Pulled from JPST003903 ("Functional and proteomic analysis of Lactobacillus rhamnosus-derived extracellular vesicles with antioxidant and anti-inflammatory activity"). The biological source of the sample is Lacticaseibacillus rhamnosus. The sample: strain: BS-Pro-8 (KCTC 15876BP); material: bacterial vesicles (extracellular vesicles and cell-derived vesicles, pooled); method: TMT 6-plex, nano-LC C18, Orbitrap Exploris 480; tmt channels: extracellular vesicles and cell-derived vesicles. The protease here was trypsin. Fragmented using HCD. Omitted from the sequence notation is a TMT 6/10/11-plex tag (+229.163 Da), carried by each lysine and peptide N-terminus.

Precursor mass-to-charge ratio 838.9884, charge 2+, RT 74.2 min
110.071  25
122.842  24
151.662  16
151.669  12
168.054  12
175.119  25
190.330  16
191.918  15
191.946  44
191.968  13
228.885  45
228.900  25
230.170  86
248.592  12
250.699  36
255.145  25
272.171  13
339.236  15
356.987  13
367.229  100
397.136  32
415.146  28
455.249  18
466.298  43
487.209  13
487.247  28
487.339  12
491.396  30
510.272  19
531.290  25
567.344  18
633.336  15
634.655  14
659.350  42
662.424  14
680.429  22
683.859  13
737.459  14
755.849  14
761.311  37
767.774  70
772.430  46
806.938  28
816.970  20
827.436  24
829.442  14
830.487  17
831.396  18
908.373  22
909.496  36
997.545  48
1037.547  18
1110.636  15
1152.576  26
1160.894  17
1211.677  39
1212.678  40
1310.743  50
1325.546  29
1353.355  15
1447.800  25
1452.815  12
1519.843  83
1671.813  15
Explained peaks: 175.119 y1 +R; 272.171 y2 +P; 827.436 y9; 997.545 y11 +GL; 1110.636 y12 +I; 1211.677 y13 +T; 1310.743 y14 +V; 367.229 b1 +H; 466.298 b2 +V; 567.344 b3 +T; 680.429 b4 +I; 737.459 b5 +G; 255.145 y2-NH3; 662.424 b4-H2O; 339.236 a1; 110.071 Imm-H; 230.170 tag ion; 1212.678 y13 M+1
Best candidate: HVTIGLGGPTSGVPR (0.99)
Elemental formula: C71[13C]4H126N21[15N]O21 | Precursor mass error: +3.0 ppm | Intensity explained: 35% | Bond coverage: 8 of 14 | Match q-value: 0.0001 | Protein's organism: Lacticaseibacillus rhamnosus | Precursor neutral mass: 1675.962 Da | Order not fixed by the main ion series: G7-V13